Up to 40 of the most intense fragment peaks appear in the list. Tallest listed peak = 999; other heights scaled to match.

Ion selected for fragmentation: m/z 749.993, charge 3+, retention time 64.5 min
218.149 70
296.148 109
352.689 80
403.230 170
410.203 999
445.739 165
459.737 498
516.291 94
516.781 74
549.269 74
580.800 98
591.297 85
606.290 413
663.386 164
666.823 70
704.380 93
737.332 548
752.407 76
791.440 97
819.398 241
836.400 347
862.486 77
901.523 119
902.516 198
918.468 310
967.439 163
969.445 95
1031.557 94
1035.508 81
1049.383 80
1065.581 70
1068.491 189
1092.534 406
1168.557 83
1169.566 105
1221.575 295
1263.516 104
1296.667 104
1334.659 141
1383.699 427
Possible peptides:
#1 GTDC[+57.0215]SSTVDGSLTMVMGGDMVK (prob. 90%)
Elemental formula: C88H150N24O36S4; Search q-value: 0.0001; Protein match: Glyceraldehyde-3-phosphate dehydrogenase 2 (gap2, P80505); Protein positions: 289-310; Taxon: Synechocystis sp.; Observed mass: 2246.957 Da
Ions assigned: {"737.332": "y7+", "606.290": "y6+", "836.400": "y8+", "1068.491": "y10+", "967.439": "y9+", "1263.516": "b13-H2O+", "1049.383": "b11-H2O+", "549.269": "y5+"}

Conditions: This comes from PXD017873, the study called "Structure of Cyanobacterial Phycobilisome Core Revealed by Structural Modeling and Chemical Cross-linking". Species: Synechocystis sp. PCC 6803 substr. GT-S. Conditions of this sample: treatment: BS3 chemical cross-linking. The proteins underwent trypsin digestion. The spectra were recorded on Q Exactive HF.